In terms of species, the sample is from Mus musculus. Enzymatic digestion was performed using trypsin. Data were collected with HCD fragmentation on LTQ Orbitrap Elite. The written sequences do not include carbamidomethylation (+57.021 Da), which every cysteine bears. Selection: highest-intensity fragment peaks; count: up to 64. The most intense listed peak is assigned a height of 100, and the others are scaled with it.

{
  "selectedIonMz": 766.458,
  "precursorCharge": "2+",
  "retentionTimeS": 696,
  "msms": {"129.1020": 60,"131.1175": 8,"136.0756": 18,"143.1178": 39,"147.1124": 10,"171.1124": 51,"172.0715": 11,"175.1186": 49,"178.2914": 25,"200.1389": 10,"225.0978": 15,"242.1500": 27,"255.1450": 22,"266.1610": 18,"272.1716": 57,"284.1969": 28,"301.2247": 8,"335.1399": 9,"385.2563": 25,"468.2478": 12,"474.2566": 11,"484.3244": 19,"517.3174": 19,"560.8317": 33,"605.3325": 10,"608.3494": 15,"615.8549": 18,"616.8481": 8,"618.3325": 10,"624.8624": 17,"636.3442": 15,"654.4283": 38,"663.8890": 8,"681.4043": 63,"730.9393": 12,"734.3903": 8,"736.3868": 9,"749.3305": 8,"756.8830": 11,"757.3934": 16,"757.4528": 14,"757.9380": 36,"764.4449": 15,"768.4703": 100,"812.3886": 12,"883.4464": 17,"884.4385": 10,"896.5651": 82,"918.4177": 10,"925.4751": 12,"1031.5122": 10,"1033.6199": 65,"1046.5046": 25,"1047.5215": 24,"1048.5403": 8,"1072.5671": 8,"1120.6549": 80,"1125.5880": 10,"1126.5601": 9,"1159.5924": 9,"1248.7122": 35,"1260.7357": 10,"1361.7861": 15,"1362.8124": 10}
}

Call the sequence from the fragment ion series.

With m/z 766.458 and charge 2+, the precursor has a neutral mass of 1530.901 Da.

y series, read from the C-terminus, starting from water plus a proton (19.018):
y1 175.1186: +156.1008 = R
y2 272.1716: +97.0530 = P
y3 385.2563: +113.0847 = L/I
y4 484.3244: +99.0681 = V
y6 654.4283: +170.1039 = a mass that would fit A + V, or G + L/I
y7 768.4703: +114.0420 = N
y8 896.5651: +128.0948 = K
y9 1033.6199: +137.0548 = H
y10 1120.6549: +87.0350 = S
y11 1248.7122: +128.0573 = Q
y12 1361.7861: +113.0739 = L/I
Going from the last y ion to the whole peptide (MH+): 170.12 = a mass that would fit A + V, or G + L/I

Starting from a proton (1.007), the b series reads from the N-terminus:
b2 171.1124: +170.1051 = a mass that would fit A + V, or G + L/I
b3 284.1969: +113.0845 = L/I
b? 636.3442: +352.1473 = an unassigned stretch
b? 764.4449: +128.1007 = K
b? 1260.7357: +496.2908 = an unassigned stretch
Whole peptide (MH+, less water) minus the last b ion: 253.16 = a mass that would fit P + R

That gives [gap 170.1051]LQSHKN[gap 170.1039]VLPR; these steps do not settle the rest. Mass does not tell L from I, so L stands for either.

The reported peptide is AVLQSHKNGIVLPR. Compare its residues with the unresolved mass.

Gap 170.1051 -> AV (170.106)
Gap 170.1039 -> GI (170.106)
Total: 1530.899 Da calculated, 1530.901 Da from the precursor.

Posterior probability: 99%
Ion assignments:
m/z 175.1186: y(1)
m/z 272.1716: y(2)
m/z 385.2563: y(3)
m/z 484.3244: y(4)
m/z 654.4283: y(6)
m/z 768.4703: y(7)
m/z 896.5651: y(8)
m/z 1033.6199: y(9)
m/z 517.3174: y(9)^2
m/z 1120.6549: y(10)
m/z 560.8317: y(10)^2
m/z 1248.7122: y(11)
m/z 624.8624: y(11)^2
m/z 1361.7861: y(12)
m/z 681.4043: y(12)^2
m/z 730.9393: y(13)^2
m/z 171.1124: b(2)
m/z 284.1969: b(3)
m/z 636.3442: b(6)
m/z 764.4449: b(7)
m/z 468.2478: b(9)^2
m/z 1260.7357: b(12)
m/z 255.1450: y(2)-NH3
m/z 615.8549: y(11)-H2O^2
m/z 618.3325: b(6)-H2O
m/z 143.1178: a(2)
m/z 608.3494: a(6)
m/z 757.4528: parent-H2O^2
m/z 757.9380: parent-NH3^2
m/z 172.0715: internal-NG
m/z 225.0978: internal-SH
m/z 242.1500: internal-LQ
m/z 266.1610: internal-HK
Probable co-eluting peptide: QDKIYFMAGSSRK, charge 2, m/z 765.89; its peaks: y(1) 147.1124, y(6) 605.3325, y(8) 883.4464, y(9) 1046.5046, y(10) 1159.5924